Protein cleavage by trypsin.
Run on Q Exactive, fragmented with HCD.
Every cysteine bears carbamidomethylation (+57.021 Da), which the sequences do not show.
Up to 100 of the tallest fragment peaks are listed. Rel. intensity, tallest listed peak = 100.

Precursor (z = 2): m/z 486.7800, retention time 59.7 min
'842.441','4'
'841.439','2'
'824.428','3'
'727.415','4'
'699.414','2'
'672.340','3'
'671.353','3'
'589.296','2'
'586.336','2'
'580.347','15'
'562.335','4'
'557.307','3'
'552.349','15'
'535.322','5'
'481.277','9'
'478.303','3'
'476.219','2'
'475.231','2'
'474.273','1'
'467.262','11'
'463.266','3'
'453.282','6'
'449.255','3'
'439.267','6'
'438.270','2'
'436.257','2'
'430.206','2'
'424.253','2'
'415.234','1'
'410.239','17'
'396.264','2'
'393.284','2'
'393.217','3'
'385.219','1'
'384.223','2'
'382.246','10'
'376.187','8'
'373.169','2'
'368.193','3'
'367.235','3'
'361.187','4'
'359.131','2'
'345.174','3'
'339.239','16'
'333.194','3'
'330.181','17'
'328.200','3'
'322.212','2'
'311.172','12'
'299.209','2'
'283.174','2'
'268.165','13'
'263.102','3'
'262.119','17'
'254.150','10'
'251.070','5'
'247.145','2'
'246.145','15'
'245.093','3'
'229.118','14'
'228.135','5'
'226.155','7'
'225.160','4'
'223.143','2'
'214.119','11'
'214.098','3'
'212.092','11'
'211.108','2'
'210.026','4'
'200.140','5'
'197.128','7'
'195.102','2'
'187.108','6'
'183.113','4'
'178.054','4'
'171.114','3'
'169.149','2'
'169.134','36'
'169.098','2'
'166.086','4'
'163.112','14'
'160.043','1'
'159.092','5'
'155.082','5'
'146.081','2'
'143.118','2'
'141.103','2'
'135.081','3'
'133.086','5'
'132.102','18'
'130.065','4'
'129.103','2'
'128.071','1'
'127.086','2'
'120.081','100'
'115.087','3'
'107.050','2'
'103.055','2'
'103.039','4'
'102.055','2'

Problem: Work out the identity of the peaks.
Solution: 120.081 (imm. F) | 132.102 (y1) | 143.118 (a2) | 171.114 (b2) | 214.119 (int VGG) | 228.135 (y2-H2O) | 229.118 (y2-NH3) | 246.145 (y2) | 247.145 (y2 isotope) | 254.150 (int GPV) | 268.165 (b3) | 311.172 (int GPVG) | 339.239 (a4) | 361.187 (int VFN) | 367.235 (b4) | 376.187 (y3-NH3) | 393.217 (y3) | 396.264 (a5) | 410.239 (int PVGGV) | 424.253 (b5) | 453.282 (a6) | 463.266 (b6-H2O) | 474.273 (y4-H2O) | 481.277 (b6) | 552.349 (a7) | 557.307 (int PVGGVF) | 562.335 (b7-H2O) | 580.347 (b7) | 589.296 (y6-NH3) | 699.414 (a8) | 727.415 (b8) | 824.428 (b9-NH3) | 842.441 (y9-NH3)

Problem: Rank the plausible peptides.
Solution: LGPVGGVFNL (99%)

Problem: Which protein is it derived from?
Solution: Fatty acid synthase (FASN, P49327), residues 1962 to 1971.

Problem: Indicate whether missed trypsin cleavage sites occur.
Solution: None were missed.